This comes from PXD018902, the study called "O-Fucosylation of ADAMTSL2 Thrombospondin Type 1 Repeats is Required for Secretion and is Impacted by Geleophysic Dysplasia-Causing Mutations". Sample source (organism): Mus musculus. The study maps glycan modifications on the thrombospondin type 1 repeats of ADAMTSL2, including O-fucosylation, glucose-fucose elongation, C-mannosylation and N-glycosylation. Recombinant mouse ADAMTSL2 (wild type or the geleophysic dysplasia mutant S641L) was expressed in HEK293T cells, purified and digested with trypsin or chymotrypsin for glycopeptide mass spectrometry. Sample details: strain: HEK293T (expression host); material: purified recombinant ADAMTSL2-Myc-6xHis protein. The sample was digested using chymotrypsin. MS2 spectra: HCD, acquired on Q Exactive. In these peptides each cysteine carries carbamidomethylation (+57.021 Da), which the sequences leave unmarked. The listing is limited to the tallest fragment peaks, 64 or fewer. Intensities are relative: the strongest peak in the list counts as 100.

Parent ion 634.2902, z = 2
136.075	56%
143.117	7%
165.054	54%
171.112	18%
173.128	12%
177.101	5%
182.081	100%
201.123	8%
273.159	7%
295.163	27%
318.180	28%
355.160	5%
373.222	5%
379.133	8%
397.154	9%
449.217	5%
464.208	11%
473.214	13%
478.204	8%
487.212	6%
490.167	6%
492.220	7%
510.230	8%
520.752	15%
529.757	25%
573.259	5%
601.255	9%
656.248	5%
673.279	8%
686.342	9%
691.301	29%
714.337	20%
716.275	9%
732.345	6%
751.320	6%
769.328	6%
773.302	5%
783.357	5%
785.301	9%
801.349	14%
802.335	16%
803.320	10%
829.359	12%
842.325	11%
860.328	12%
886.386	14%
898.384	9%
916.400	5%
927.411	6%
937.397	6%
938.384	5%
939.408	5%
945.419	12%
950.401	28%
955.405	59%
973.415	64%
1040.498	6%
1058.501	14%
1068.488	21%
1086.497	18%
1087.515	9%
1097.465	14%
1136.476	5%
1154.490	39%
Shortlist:
1. LGFMQHN[+0.9840]GSLY - 0.99
Modified residues: deamidation on N7; Molecular formula: C57H82N14O17S; Precursor error: -3.5 ppm; Explained intensity: 67%; Bond coverage: 10 of 10; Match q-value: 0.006; Protein: ADAMTS-like protein 2 (Adamtsl2, Q7TSK7); Location: 368-378; Precursor neutral mass: 1266.566 Da; Order not fixed by the main ion series: none
Fragment matches:
Imm-Y: 136.075
a2: 143.117
b2: 171.112
internal-SL-CO: 173.128
y1: 182.081
internal-SL: 201.123
y2: 295.163
b3: 318.180
b4: 449.217
b9-H2O++: 478.204
b9++: 487.212
a6: 686.342
y6: 691.301
b6: 714.337
y7-H2O: 801.349
y7-NH3: 802.335
b7: 829.359
b8: 886.386
a9: 945.419
y8: 950.401
b9-H2O: 955.405
b9: 973.415
a10: 1058.501
b10-H2O: 1068.488
b10: 1086.497
y9: 1097.465
y10-H2O: 1136.476
y10: 1154.490